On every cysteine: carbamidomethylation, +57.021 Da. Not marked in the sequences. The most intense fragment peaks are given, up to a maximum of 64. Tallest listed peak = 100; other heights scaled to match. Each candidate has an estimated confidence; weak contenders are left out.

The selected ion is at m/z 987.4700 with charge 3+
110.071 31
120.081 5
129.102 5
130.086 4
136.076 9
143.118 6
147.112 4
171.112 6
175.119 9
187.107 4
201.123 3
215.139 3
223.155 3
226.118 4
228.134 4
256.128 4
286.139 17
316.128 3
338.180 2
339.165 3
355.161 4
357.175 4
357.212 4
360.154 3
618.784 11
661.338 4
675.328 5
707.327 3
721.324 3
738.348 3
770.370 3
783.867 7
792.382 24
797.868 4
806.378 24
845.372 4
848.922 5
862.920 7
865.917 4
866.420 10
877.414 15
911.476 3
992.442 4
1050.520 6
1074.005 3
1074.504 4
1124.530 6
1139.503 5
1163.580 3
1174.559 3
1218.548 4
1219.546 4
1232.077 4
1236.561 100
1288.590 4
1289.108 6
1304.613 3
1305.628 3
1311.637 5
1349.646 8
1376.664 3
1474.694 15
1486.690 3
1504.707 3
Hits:
1) GLDVNDVTHVFNYHIPFDSESYVHR | 99%
Modifications: none; Chemical formula: C134H190N36O41; Precursor error: -0.3 ppm; Bond coverage: 15 of 24; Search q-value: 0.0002; Measured neutral mass: 2959.388 Da; Order not shown by the fragments: G1-L2, N5-V7, H9-V10, F11-N12, S19-E20, S21-H24
Fragment ions: y10 = 1236.561, Imm-H = 110.071, b14 2+ = 806.378, b3 = 286.139, y7 = 877.414, b13 = 1474.694, y10 2+ = 618.784, y1 = 175.119, Imm-Y = 136.076, y11 = 1349.646, b15 2+ = 862.920, a2 = 143.118, b10 = 1050.520, y18 2+ = 1124.530, b2 = 171.112, Imm-F = 120.081, b12 = 1311.637, y11 2+ = 675.328, y9 = 1139.503, b14-NH3 2+ = 797.868, y8 = 992.442, y17 2+ 13C = 1074.504, y21 2+ = 1288.590, y10-H2O 13C = 1219.546, y10-H2O = 1218.548, y5 = 661.338, internal-PFD = 360.154, internal-VT = 201.123, y17 2+ = 1074.005, internal-VTH = 338.180

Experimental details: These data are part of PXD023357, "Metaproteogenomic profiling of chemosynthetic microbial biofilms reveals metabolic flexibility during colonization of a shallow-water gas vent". The sample: organism: microbial mat metagenome (Epsilon- and Gammaproteobacteria); material: filamentous microbial biofilm; setting: shallow-water marine gas vent, about 3 m depth; extract: total protein, Laemmli buffer and urea, in-gel trypsin digest; method: label-free nanoLC-MS/MS, C18, Q Exactive HF, data-dependent acquisition. The proteins underwent trypsin digestion.